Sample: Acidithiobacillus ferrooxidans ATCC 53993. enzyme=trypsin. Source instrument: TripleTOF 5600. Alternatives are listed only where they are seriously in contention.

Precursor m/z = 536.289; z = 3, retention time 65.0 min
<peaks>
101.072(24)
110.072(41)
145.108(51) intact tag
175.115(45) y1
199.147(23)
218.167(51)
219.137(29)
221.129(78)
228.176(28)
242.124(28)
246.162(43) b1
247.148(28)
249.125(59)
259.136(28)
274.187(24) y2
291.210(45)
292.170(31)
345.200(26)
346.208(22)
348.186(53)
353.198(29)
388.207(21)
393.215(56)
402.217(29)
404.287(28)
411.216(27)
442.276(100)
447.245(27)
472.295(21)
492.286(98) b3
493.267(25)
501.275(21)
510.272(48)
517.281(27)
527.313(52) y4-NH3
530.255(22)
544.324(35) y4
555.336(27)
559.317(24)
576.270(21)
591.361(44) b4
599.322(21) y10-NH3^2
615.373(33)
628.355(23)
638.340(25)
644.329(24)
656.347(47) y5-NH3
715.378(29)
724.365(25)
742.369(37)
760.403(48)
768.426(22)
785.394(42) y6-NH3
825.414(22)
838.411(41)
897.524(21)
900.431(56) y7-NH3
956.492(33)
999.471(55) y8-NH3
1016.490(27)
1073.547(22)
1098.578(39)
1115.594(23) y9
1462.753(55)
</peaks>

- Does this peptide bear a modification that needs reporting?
  Yep: an iTRAQ 4-plex tag on the N-terminus.

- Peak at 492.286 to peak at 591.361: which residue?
  gap=99.075; residue=valine (V); residue mass=99.068

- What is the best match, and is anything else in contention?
  (+144.10)-TFVVVDEENRVR, confident

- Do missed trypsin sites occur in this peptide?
  1 left uncut: after R10.

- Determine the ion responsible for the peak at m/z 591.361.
  m/z: 591.361 | Ion: b4 | Description: the first 4 residues (TFVV), charge 1+

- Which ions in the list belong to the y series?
  y1, y2, y4 and y9.